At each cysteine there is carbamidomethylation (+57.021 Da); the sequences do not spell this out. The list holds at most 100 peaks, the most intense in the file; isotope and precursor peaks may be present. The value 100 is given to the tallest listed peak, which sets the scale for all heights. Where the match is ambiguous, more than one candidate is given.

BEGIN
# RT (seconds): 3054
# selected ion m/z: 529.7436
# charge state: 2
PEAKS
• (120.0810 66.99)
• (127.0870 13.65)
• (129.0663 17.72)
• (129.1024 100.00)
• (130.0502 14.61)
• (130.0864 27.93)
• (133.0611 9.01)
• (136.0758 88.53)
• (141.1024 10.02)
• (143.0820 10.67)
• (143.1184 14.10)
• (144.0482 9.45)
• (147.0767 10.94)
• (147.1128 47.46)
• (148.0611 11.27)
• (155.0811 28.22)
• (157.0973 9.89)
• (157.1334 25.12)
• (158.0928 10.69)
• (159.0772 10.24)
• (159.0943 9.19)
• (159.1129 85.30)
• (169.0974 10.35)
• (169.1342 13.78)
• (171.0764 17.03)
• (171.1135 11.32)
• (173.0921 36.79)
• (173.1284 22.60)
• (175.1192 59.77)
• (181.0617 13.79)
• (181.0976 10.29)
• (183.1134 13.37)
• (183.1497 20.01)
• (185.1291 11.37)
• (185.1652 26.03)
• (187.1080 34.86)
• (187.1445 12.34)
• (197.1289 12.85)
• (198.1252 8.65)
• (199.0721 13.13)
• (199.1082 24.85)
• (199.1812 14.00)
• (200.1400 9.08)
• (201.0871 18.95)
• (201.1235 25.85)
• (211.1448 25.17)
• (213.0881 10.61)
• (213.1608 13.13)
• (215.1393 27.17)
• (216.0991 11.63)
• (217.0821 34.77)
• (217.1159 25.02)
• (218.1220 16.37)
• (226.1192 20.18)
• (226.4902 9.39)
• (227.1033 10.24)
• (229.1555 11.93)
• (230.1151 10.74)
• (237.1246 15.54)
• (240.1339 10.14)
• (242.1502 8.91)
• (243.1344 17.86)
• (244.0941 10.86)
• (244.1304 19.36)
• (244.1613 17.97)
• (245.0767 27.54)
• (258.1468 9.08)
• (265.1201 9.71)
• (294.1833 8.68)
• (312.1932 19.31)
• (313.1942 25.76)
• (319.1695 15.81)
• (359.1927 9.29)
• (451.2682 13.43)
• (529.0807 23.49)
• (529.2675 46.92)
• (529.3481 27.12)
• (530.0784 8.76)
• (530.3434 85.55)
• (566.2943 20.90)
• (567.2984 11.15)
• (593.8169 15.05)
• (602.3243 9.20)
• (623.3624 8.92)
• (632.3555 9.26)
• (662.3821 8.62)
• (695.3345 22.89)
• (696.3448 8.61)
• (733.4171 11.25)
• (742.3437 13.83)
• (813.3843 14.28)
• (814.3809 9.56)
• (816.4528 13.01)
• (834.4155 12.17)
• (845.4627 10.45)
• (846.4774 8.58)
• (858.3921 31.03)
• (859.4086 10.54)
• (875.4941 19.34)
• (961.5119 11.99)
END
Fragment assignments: 175.1192 -> y1 | 451.2682 -> y3 | 566.2943 -> y4 | 695.3345 -> y5 | 858.3921 -> y6 | 201.0871 -> b2 | 158.0928 -> y1-NH3 | 173.0921 -> a2 | 136.0758 -> Imm-Y | 567.2984 -> y4 isotope
Proposed peptide: AEYEDYLR (prob. 98%)
Calculated monoisotopic mass: 1057.4716 Da | Share of listed intensity explained: 16% | Backbone bonds with an ion: 5 of 7 | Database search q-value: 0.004 | Neutral mass: 1057.473 Da

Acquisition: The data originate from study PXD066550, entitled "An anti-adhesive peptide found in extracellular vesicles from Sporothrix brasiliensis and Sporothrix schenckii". Sample source (organism): Sporothrix sp. Digestion was done with trypsin. Recorded with HCD fragmentation (instrument: Orbitrap Exploris 480).